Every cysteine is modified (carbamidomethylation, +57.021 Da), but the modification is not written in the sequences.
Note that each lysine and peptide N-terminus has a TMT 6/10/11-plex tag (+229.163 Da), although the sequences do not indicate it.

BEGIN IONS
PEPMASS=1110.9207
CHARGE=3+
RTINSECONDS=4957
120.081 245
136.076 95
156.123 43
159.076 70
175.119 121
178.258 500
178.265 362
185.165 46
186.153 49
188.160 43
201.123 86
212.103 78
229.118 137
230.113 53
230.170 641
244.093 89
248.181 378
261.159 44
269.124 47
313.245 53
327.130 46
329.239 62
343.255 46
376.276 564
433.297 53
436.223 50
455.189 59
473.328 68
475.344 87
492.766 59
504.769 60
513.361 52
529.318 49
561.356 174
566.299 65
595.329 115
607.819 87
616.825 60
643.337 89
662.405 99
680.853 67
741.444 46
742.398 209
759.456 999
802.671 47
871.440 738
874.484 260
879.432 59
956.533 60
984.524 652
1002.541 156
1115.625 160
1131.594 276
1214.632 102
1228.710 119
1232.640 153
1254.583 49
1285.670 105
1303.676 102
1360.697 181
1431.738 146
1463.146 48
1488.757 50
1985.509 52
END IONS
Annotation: y1 +K at 376.28 | y3 +GQ at 561.36 | y4 +T at 662.41 | y5 +P at 759.46 | y6 +D at 874.48 | y7 +Q at 1002.54 | y8 +I at 1115.63 | y9 +I at 1228.71 | b3 +TTY at 595.33 | b4 +F at 742.40 | b5 +E at 871.44 | b6 +I at 984.52 | b7 +F at 1131.59 | b8 +T at 1232.64 | b9 +A at 1303.68 | b10 +G at 1360.70 | b11 +A at 1431.74 | b12 +G at 1488.76 | y5-H2O at 741.44 | y7-H2O++ at 492.77 | b8-H2O at 1214.63 | b9-H2O at 1285.67 | a6 at 956.53 | int(GT) at 159.08 | int(EV-CO) at 201.12 | int(TAG-H2O) at 212.10 | int(EV) at 229.12 | int(TAG) at 230.11 | int(QD) at 244.09 | int(IF) at 261.16 | immonium F at 120.08 | immonium Y at 136.08 | tag ion at 230.17
Proposed sequence: TTYFEIFTAGAGTGEVEVIIQDPTGQK (0.99)
PTMs: only the fixed ones; Formula: C145[13C]8H238N32[15N]2O48; Precursor error: -1.0 ppm; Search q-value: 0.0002; Precursor neutral mass: 3329.740 Da; Stretches of unproven order: T1-Y3, T13-V18, G25-Q26

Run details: The biological material was derived from Cricetulus griseus. Conditions of this sample: tmt channels: CHO-K1-IgG cells, CHL-YN-IgG cells, lung tissue (triplicates); fraction: 12. For digestion, trypsin was used. How were the spectra acquired? On Orbitrap Fusion Lumos, using HCD.